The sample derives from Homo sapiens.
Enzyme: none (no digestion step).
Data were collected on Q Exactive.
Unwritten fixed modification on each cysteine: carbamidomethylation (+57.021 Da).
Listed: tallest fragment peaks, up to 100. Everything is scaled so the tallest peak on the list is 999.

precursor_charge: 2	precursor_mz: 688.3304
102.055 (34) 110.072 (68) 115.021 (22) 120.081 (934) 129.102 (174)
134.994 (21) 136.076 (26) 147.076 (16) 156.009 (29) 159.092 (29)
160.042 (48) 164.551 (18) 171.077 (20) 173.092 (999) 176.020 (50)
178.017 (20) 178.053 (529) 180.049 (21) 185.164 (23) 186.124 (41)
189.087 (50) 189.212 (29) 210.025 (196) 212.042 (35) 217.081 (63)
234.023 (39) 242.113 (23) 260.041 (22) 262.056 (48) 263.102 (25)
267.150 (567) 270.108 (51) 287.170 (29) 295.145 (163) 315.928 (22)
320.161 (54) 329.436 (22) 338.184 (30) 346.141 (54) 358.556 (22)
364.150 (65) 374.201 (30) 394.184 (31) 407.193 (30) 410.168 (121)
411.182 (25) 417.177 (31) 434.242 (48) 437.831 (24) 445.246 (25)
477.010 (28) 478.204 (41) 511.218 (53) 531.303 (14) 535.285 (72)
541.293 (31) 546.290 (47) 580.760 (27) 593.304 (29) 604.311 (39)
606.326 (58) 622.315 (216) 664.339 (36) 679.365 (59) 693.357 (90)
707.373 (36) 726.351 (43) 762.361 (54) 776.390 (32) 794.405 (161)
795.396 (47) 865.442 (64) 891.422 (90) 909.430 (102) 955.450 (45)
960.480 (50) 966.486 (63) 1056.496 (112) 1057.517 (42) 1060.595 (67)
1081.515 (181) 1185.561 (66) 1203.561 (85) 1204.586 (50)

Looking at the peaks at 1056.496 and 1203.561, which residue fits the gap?
The gap amounts to 147.065; the matching residue is phenylalanine (F) at residue mass 147.068.

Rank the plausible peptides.
FFDTASTGKTFPG
Conf.: confident

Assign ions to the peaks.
[(173.092, "y2"), (320.161, "y3"), (606.326, "y6"), (707.373, "y7"), (794.405, "y8"), (865.442, "y9"), (966.486, "y10"), (1081.515, "y11"), (295.145, "b2"), (410.168, "b3"), (511.218, "b4"), (955.450, "b9"), (1056.496, "b10"), (1203.561, "b11"), (776.390, "y8-H2O"), (1185.561, "b11-H2O"), (267.150, "a2"), (171.077, "int. ST-H2O"), (186.124, "int. GK"), (189.087, "int. ST"), (217.081, "int. DT"), (263.102, "int. FD"), (287.170, "int. TGK"), (346.141, "int. FDT-H2O"), (364.150, "int. FDT"), (374.201, "int. STGK"), (434.242, "int. GKTF"), (120.081, "Imm-F")]

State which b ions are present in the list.
b2, b3, b4, b9, b10 and b11.